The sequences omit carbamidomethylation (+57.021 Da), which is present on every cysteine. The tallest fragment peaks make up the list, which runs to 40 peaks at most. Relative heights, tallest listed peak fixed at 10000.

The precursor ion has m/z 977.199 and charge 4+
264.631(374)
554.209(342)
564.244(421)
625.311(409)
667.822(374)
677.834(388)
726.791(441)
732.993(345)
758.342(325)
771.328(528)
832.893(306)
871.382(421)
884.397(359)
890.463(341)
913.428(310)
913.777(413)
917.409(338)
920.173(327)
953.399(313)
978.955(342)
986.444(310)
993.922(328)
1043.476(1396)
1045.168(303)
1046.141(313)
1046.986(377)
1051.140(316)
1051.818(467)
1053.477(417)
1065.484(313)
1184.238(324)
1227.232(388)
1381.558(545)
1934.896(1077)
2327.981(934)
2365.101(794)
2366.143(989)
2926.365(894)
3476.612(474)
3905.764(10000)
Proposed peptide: TEQASEEHEQETAAPEHEGTHPKPVLTADMPHSER (60%)
Precursor neutral mass: 3904.767 Da
Assigned peaks:
264.631(374) (y4 2+)
554.209(342) (none)
564.244(421) (none)
625.311(409) (y5)
667.822(374) (none)
677.834(388) (none)
726.791(441) (none)
732.993(345) (none)
758.342(325) (none)
771.328(528) (b14 2+)
832.893(306) (none)
871.382(421) (y7)
884.397(359) (b24 3+)
890.463(341) (none)
913.428(310) (none)
913.777(413) (none)
917.409(338) (none)
920.173(327) (none)
953.399(313) (none)
978.955(342) (none)
986.444(310) (none)
993.922(328) (none)
1043.476(1396) (y9)
1045.168(303) (none)
1046.141(313) (none)
1046.986(377) (none)
1051.140(316) (none)
1051.818(467) (none)
1053.477(417) (none)
1065.484(313) (none)
1184.238(324) (none)
1227.232(388) (none)
1381.558(545) (b12-H2O)
1934.896(1077) (none)
2327.981(934) (none)
2365.101(794) (none)
2366.143(989) (none)
2926.365(894) (none)
3476.612(474) (y31)
3905.764(10000) (none)

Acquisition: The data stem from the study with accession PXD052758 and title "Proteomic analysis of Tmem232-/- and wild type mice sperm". Sample source (organism): Mus musculus. The sample: material: sperm from caudal epididymis; time: 8 weeks old; multiplexed genotypes: Tmem232 knockout and wild type. The protease here was trypsin. These spectra were measured on timsTOF Pro. Multiply charged fragments may be listed at their singly charged m/z, since the data were charge-deconvoluted.